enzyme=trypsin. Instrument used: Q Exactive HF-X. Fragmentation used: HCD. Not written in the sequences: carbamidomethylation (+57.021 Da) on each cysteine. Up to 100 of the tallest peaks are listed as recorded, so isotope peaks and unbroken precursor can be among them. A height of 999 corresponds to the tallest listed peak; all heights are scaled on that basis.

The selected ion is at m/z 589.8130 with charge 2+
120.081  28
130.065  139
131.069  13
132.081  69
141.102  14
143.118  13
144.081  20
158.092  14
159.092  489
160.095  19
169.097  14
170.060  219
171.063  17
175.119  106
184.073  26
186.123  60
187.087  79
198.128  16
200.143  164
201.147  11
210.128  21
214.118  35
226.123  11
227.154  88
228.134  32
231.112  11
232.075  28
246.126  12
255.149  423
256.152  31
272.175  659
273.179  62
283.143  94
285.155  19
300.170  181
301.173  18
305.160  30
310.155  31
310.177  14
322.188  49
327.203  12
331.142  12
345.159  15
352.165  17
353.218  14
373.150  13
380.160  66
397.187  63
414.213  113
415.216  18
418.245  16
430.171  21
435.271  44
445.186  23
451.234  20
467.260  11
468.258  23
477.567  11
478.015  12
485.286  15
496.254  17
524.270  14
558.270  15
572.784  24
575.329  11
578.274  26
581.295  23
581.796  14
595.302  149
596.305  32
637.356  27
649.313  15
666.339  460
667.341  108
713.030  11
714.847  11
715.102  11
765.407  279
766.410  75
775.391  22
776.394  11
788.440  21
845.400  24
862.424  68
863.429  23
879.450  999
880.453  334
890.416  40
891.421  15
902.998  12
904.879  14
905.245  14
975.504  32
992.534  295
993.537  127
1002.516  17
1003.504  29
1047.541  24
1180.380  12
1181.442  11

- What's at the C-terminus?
  Arginine, written R.

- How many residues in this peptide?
  Peptide length = 9 residues.

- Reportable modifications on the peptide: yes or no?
  No, nothing to report.

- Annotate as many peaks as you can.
  y1	175.119
y2	322.188
y3	435.271
y4	595.302
y5	666.339
y6	765.407
y7	879.450
y8	992.534
b2	300.170
b3	414.213
y1-NH3	158.092
y2-NH3	305.160
y3-NH3	418.245
y4-NH3	578.274
y5-NH3	649.313
y7-NH3	862.424
y8-NH3	975.504
b3-NH3	397.187
b4-NH3	496.254
a2	272.175
p-NH3 2+	581.295
NV-CO internal	186.123
NV internal	214.118
LN internal	228.134
AC internal	232.075
NVA internal	285.155
LNV internal	327.203
VAC internal	331.142
ACI internal	345.159
NVAC internal	445.186
immonium F	120.081
immonium W	159.092
immonium W isotope	160.095
a2 isotope	273.179
b2 isotope	301.173
b3 isotope	415.216
p-NH3 2+ isotope	581.796
y4 isotope	596.305
y5 isotope	667.341
y6 isotope	766.410
y7-NH3 isotope	863.429
y7 isotope	880.453
y8 isotope	993.537

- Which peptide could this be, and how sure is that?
  WLNVACIFR
Certainty: very high
Other candidates: nothing close

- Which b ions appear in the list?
  b2 and b3.

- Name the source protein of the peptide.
  Tubulin beta chain (A0A0F7SGW2), residues 300 to 308.

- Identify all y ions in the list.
  y1, y2, y3, y4, y5, y6, y7 and y8.

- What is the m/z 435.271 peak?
  You are looking at y3 at m/z 435.271, which corresponds to the last 3 residues (IFR), charge 1+.